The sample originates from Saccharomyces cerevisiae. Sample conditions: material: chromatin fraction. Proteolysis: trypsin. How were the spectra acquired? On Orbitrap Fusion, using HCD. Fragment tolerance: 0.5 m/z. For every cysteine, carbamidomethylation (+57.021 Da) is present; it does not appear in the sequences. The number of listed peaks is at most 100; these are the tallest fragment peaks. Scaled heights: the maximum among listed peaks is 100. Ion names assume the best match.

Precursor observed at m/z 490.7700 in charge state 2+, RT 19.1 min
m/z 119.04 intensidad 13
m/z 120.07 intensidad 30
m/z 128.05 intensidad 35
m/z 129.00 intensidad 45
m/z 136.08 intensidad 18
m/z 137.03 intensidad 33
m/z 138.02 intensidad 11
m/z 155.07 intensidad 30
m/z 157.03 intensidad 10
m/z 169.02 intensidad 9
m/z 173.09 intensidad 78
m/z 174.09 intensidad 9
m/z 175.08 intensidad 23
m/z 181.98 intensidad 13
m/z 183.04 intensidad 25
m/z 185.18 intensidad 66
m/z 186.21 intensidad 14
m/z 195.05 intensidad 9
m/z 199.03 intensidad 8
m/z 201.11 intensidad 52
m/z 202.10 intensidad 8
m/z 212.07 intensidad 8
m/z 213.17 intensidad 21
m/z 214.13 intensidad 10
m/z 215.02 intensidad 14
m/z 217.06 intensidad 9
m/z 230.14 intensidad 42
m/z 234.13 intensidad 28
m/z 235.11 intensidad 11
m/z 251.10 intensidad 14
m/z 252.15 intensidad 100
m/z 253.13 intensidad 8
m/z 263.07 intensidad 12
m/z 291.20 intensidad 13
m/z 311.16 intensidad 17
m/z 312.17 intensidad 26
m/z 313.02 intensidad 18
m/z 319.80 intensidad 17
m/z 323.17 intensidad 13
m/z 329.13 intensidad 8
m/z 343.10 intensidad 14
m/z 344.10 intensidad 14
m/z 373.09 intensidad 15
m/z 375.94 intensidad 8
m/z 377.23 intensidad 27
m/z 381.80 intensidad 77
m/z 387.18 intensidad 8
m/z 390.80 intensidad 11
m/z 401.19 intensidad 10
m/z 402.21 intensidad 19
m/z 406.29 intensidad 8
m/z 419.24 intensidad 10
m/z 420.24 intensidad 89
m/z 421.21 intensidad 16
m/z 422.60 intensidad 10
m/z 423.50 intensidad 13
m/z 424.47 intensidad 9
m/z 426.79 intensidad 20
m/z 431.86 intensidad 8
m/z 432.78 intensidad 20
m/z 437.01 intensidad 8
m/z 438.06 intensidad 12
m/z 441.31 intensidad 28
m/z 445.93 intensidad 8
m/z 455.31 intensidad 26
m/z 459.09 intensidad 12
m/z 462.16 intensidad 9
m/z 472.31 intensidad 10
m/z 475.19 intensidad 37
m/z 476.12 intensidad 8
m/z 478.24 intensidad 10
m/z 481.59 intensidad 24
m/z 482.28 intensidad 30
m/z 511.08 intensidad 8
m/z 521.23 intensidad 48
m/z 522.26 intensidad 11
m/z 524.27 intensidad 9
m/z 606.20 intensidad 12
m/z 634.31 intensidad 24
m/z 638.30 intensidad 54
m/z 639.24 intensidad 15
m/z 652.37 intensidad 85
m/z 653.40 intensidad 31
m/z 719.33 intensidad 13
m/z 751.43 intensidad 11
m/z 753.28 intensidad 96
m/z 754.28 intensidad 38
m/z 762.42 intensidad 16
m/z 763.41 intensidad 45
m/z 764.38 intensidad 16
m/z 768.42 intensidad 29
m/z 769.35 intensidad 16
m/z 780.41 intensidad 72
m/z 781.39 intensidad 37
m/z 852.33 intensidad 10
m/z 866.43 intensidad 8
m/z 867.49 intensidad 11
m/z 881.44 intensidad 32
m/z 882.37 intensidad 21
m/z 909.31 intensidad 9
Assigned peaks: 155.07: y(1), 252.15: y(2), 323.17: y(3), 420.24: y(4), 521.23: y(5), 652.37: y(6), 780.41: y(7), 390.80: y(7)^2, 881.44: y(8), 201.11: b(2), 329.13: b(3), 137.03: y(1)-H2O, 234.13: y(2)-H2O, 634.31: y(6)-H2O, 762.42: y(7)-H2O, 183.04: b(2)-H2O, 311.16: b(3)-H2O, 312.17: b(3)-NH3, 173.09: a(2), 421.21: y(4) 13C, 522.26: y(5) 13C, 653.40: y(6) 13C, 781.39: y(7) 13C, 882.37: y(8) 13C
Best hit: VTQMTPAPK[Label:13C(6)15N(2)] (99%)
Modified residues: a heavy SILAC label on K9
Monoisotopic mass: 979.5252 Da
Precursor mass error: +0.3 ppm
Share of listed intensity explained: 39%
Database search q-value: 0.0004